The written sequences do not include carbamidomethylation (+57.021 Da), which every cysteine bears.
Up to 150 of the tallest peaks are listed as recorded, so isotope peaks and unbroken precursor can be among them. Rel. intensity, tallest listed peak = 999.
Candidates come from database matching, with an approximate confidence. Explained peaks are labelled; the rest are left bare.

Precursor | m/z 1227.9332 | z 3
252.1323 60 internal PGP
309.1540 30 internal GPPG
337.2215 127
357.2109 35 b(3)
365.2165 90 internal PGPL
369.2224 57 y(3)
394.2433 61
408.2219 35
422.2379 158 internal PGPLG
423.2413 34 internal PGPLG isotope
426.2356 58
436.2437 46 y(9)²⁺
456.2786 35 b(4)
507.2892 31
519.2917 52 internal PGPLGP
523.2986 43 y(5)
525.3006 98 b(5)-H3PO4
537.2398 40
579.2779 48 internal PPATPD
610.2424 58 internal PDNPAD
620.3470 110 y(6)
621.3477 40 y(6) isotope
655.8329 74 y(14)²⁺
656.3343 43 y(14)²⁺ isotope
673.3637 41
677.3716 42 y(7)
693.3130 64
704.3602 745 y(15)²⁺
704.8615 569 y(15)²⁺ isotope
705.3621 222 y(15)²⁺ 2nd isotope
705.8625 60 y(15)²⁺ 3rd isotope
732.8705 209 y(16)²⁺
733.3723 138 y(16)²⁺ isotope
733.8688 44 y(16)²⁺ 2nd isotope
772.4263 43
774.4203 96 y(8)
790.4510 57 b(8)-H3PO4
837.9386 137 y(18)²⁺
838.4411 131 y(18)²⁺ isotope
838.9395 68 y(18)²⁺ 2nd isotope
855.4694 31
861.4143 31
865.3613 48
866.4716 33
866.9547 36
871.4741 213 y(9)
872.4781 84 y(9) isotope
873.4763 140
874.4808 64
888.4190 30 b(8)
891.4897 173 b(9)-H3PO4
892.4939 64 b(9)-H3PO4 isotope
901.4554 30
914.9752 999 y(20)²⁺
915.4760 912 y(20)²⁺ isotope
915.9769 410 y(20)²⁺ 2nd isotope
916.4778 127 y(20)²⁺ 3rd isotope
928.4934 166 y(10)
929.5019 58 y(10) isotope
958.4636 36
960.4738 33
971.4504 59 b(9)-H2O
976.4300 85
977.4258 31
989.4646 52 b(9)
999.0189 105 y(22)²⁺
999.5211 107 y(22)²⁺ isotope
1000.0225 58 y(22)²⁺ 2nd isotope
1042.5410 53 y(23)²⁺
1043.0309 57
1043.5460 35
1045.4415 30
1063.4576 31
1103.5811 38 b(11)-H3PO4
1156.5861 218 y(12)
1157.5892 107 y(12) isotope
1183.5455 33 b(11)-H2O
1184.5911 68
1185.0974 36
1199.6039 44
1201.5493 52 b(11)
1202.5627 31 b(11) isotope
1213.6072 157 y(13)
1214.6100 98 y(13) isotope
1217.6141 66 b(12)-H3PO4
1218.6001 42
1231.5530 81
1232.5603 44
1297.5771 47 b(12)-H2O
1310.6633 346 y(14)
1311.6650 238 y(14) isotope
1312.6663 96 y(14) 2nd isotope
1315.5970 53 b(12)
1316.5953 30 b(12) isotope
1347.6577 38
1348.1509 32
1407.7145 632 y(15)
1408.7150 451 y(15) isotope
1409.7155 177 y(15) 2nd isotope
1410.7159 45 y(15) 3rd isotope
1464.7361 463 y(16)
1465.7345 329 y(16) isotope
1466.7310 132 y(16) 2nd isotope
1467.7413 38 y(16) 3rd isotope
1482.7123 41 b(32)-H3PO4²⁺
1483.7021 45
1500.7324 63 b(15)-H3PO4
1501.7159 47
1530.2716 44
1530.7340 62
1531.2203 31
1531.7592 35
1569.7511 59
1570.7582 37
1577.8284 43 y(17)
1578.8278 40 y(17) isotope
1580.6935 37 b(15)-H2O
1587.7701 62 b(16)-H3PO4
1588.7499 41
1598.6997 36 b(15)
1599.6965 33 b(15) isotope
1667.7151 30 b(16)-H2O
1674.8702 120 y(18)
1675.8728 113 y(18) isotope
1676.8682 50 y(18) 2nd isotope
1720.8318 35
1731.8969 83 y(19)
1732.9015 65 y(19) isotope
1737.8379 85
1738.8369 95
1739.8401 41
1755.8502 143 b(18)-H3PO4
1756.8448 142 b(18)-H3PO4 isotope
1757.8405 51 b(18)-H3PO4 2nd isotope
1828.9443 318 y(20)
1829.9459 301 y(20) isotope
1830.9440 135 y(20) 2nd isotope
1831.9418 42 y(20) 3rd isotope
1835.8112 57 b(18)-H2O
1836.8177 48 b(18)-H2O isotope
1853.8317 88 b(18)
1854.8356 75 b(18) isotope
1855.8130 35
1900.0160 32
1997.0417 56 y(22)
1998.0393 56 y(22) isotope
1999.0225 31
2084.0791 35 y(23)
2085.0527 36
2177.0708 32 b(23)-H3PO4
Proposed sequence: EKVVS(ph)PPATPDNPADSPAPGPLGPPGPMGPPGPPGPPR
Match probability: 99%
Lower-ranked matches: none found
PTMs: phosphorylation on S5; Molecular formula: C161H250N43O52PS; Precursor mass error: +2.2 ppm; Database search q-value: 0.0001; Stretches of unproven order: E1-V3, S5-A8, P10-D11, P13-D15, P17-A18, P27-M28, P34-G35, P36-R38

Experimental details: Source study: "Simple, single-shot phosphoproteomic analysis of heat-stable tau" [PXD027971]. The study's record names Macaca mulatta and Rattus norvegicus. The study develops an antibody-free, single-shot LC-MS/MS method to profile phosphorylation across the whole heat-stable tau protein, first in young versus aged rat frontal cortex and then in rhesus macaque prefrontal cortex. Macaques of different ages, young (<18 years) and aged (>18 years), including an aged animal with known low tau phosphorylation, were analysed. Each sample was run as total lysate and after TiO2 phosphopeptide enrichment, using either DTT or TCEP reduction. Sample conditions: material: dorsolateral prefrontal cortex; time: 7 years of age; age group: young; extract: heat-stable fraction, TiO2 phosphopeptide enrichment. The peptides come from proteins digested with trypsin. What were the spectra measured on? Q Exactive.